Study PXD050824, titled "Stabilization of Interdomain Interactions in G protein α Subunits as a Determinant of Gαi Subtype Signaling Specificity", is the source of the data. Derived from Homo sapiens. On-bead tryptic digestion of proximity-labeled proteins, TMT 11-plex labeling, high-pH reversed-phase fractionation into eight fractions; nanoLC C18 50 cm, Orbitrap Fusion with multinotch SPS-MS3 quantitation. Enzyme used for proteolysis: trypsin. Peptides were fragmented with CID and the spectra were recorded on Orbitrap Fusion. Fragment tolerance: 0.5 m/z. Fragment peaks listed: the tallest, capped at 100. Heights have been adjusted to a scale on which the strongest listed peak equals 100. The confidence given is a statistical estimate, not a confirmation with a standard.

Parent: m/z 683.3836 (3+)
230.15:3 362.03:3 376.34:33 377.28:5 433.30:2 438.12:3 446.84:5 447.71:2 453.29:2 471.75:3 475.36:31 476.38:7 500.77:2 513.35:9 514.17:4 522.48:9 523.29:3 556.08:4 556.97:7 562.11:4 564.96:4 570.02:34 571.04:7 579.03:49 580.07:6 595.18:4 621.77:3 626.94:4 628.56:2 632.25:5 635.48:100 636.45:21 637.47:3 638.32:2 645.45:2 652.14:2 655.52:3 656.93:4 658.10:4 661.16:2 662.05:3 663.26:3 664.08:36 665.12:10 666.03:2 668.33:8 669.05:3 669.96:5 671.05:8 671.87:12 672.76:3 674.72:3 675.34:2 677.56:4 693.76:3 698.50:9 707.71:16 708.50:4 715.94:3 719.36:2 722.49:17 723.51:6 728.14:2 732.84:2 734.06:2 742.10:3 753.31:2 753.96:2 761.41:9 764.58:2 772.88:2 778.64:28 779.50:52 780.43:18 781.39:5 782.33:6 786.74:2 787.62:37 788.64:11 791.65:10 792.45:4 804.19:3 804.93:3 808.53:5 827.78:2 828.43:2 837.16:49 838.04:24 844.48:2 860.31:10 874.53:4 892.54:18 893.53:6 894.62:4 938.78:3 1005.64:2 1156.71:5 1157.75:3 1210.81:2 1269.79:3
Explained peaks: {"y1": 376.34, "y1 M+1": 377.28, "y2": 475.36, "y2 M+1": 476.38, "b7-18^2": 513.35, "b7^2": 522.48, "b8-18^2": 570.02, "b8^2": 579.03, "y3 or b9^2": 635.48, "b10^2": 664.08, "b11-18^2": 698.50, "b11^2": 707.71, "y4": 722.49, "y4 M+1": 723.51, "y11^2": 728.14, "y5-18": 761.41, "b12-18^2": 778.64, "y5": 779.50, "y5 M+1": 780.43, "b12^2": 787.62, "b13^2": 837.16, "y6-18": 874.53, "y6": 892.54, "y6 M+1": 893.53, "y7": 1005.64, "b8": 1156.71, "b8 M+1": 1157.75, "b9": 1269.79}
Top hit: [+229.1629]-HQVAYNTLIGSC[+57.0215]VK[+229.1629]
Estimated probability: 0.99
Modifications: a TMT 6/10/11-plex tag on the N-terminus, carbamidomethylation on C12 and a TMT 6/10/11-plex tag on K14
Formula: C85[13C]8H152N22[15N]2O25S
Calculated mass: 2047.1290 Da
Backbone bonds with an ion: 8 of 13
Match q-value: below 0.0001
Species: Homo sapiens
Residues whose order the peaks leave open: H1-V3, A4-T7